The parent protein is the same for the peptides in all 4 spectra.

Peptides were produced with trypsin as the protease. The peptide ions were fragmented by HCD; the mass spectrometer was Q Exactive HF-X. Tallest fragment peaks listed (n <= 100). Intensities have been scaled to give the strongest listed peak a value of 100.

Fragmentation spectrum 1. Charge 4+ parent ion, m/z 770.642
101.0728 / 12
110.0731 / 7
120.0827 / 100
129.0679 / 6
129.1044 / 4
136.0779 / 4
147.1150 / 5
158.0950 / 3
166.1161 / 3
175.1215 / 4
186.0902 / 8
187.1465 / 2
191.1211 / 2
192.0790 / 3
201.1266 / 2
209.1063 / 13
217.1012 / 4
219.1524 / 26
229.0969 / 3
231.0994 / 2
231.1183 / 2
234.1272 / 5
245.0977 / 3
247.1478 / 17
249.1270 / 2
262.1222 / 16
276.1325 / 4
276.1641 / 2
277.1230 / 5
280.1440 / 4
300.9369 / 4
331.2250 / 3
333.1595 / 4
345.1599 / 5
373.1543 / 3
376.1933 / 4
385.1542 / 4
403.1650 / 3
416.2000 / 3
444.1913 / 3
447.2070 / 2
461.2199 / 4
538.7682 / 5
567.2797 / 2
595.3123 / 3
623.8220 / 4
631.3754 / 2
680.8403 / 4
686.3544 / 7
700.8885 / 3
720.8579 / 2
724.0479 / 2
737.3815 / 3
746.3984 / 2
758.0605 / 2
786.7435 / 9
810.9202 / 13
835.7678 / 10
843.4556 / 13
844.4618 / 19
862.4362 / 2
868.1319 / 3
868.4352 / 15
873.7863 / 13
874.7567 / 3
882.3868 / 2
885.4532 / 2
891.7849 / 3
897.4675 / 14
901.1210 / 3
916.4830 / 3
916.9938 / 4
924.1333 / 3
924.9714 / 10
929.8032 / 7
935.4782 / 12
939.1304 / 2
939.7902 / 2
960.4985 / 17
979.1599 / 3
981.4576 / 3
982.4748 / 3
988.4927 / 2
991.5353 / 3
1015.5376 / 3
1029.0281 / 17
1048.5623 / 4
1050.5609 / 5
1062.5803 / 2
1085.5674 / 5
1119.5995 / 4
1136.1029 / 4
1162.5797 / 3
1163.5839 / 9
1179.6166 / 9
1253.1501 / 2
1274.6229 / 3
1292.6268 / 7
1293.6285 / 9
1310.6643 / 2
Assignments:
mz,ion
175.1215,y1
331.2250,y2
166.1161,y2²⁺
623.8220,y10²⁺
680.8403,y11²⁺
737.3815,y12²⁺
810.9202,y13²⁺
868.4352,y14²⁺
924.9714,y15²⁺
960.4985,y16²⁺
1029.0281,y17²⁺
686.3544,y17³⁺
1085.5674,y18²⁺
724.0479,y18³⁺
1136.1029,y19²⁺
1179.6166,y20²⁺
786.7435,y20³⁺
1253.1501,y21²⁺
835.7678,y21³⁺
873.7863,y22³⁺
897.4675,y23³⁺
935.4782,y24³⁺
129.0679,b2
461.2199,b5
158.0950,y1-NH3
373.1543,b4-NH3
444.1913,b5-NH3
101.0728,a2
186.0902,internal NA
209.1063,internal HA
229.0969,internal NN
231.0994,internal ET
234.1272,internal FN-CO
262.1222,internal FN
333.1595,internal AFN
376.1933,internal IDF
447.2070,internal FNAN
110.0731,imm(H)
120.0827,imm(F)
Interpretation: GAFNANFSTLHAIDFINNTNINETERR (very strong)

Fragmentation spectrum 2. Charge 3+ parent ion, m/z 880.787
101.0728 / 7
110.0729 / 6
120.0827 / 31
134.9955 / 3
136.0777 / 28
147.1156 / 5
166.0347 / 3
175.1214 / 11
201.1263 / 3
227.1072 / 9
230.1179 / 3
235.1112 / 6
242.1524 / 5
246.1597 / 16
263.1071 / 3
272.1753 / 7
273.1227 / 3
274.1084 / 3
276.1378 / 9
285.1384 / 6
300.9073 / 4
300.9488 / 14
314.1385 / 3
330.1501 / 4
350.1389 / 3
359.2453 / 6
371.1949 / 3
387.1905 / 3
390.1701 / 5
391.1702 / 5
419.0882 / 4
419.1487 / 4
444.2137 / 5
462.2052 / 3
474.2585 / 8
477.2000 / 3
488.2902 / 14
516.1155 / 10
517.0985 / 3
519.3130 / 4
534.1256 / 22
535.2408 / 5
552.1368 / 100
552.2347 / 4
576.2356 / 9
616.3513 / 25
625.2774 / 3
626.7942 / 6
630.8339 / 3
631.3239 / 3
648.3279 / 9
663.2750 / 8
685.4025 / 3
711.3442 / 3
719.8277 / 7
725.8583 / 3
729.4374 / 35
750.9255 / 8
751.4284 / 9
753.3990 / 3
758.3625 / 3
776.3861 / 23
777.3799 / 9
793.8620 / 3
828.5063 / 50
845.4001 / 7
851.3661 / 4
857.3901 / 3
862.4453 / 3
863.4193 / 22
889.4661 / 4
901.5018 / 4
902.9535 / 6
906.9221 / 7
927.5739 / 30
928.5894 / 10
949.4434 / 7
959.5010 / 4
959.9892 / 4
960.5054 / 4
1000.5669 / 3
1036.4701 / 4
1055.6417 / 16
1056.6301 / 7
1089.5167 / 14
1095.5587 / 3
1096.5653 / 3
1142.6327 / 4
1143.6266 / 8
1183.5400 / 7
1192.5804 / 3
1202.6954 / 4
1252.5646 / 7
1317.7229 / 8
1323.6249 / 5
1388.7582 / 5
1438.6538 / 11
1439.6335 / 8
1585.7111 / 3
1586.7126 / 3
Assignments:
mz,ion
175.1214,y1
246.1597,y2
359.2453,y3
488.2902,y4
616.3513,y5
729.4374,y6
828.5063,y7
927.5739,y8
1055.6417,y9
1202.6954,y10
1317.7229,y11
1388.7582,y12
889.4661,y15²⁺
285.1384,b2
535.2408,b4
648.3279,b5
776.3861,b6
863.4193,b7
1089.5167,b9
1252.5646,b10
626.7942,b10²⁺
1323.6249,b11
1438.6538,b12
719.8277,b12²⁺
1585.7111,b13
857.3901,b14²⁺
906.9221,b15²⁺
519.3130,y9-H2O²⁺
758.3625,b6-H2O
845.4001,b7-H2O
227.1072,internal PE
235.1112,internal FS
242.1524,internal LQ
263.1071,internal DF
276.1378,internal FQ
314.1385,internal SPE
350.1389,internal YAD
371.1949,internal LQE
390.1701,internal PEY
462.2052,internal ADFQ
576.2356,internal PEYAD
101.0728,imm(Q)
110.0729,imm(H)
120.0827,imm(F)
136.0777,imm(Y)
1586.7126,b13 iso1
Interpretation: HFSYLQSPEYADFQVVLQELAR (very strong)

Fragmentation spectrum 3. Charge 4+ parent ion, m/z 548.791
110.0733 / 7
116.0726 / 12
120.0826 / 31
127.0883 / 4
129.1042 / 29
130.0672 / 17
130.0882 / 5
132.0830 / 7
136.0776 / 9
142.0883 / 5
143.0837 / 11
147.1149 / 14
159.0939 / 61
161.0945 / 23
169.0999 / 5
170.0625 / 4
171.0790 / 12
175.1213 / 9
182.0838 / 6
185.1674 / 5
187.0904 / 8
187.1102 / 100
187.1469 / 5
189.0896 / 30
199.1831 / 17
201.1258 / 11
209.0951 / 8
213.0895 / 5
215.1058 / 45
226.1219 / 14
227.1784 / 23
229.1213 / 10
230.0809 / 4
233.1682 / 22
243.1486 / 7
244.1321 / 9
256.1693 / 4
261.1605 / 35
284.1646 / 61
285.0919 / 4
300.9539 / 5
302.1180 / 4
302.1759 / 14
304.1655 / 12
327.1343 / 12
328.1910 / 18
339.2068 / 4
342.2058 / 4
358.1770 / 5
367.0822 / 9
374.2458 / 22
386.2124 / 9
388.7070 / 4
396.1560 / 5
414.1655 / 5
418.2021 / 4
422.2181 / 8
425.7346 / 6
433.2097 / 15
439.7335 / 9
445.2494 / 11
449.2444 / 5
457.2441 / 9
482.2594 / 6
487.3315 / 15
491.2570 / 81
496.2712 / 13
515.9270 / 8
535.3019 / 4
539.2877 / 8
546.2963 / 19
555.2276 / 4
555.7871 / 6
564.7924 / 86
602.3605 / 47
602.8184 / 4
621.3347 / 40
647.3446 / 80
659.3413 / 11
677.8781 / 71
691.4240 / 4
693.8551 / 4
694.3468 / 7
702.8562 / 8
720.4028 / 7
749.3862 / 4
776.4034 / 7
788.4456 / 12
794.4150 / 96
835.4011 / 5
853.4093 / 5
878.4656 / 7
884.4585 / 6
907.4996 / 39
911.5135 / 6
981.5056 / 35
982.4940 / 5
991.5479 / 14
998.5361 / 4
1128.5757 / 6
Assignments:
mz,ion
147.1149,y1
261.1605,y2
374.2458,y3
487.3315,y4
602.3605,y5
788.4456,y6
243.1486,b2
358.1770,b3
457.2441,b4
878.4656,b8
439.7335,b8²⁺
991.5479,b9
496.2712,b9²⁺
659.3413,b12²⁺
702.8562,b13²⁺
853.4093,b15²⁺
129.1042,y1-H2O
130.0882,y1-NH3
244.1321,y2-NH3
386.2124,y6-NH3²⁺
226.1219,b2-NH3
171.0790,b3-NH3²⁺
693.8551,b13-H2O²⁺
694.3468,b13-NH3²⁺
327.1343,internal PDN
328.1910,internal DVI
342.2058,internal DIL
414.1655,internal PDNS
422.2181,internal IGNH
110.0733,imm(H)
159.0939,imm(W)
Interpretation: NKDVIGNHIPDNSWDILNK (very strong)
Likely co-fragmented peptide: STLFTLEER, 2+, precursor 548.30. Ions: y1 175.1213, b2 189.0896, b3 302.1759, y2 304.1655, y3 433.2097, b4 449.2444, y4 546.2963, y5 647.3446, y6 794.4150, y7 907.4996

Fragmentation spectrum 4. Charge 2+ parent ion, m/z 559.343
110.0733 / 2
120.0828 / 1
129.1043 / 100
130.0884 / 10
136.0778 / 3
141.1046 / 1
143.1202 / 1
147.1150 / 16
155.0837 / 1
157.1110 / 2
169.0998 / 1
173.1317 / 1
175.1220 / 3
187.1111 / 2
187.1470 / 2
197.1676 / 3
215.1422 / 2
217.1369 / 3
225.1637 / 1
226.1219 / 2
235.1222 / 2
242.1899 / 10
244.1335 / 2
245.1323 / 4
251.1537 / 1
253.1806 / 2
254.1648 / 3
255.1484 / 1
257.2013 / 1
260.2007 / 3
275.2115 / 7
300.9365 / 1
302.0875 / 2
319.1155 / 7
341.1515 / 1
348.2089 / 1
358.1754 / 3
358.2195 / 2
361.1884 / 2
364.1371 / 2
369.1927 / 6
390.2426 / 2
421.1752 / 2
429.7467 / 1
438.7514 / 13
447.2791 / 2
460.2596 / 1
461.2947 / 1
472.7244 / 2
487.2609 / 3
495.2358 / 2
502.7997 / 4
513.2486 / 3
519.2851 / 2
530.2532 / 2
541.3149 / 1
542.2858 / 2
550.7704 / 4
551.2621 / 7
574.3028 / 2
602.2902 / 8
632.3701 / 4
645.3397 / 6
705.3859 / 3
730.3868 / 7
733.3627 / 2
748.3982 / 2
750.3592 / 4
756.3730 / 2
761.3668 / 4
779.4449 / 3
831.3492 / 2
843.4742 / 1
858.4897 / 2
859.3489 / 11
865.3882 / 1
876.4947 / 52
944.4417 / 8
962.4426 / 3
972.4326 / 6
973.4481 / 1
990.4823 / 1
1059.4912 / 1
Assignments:
mz,ion
147.1150,y1
275.2115,y2
390.2426,y3
519.2851,y4
632.3701,y5
779.4449,y6
876.4947,y7
438.7514,y7²⁺
502.7997,y8²⁺
242.1899,b2
843.4742,b7
129.1043,y1-H2O
130.0884,y1-NH3
257.2013,y2-H2O
858.4897,y7-H2O
429.7467,y7-H2O²⁺
225.1637,b2-NH3
358.2195,internal PFL
487.2609,internal PFLE
602.2902,internal PFLED
730.3868,internal PFLEDK
120.0828,imm(F)
Interpretation: IKPFLEDKK (very strong)

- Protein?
  Protein DltD (dltD, A0A291KH91, Brochothrix thermosphacta).

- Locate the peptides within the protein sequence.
  GAFNANFSTLHAIDFINNTNINETERR (140-166), NKDVIGNHIPDNSWDILNK (215-233), HFSYLQSPEYADFQVVLQELAR (288-309), IKPFLEDKK (385-393).

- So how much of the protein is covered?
  Residue count: 77 covered of 414 total (19%).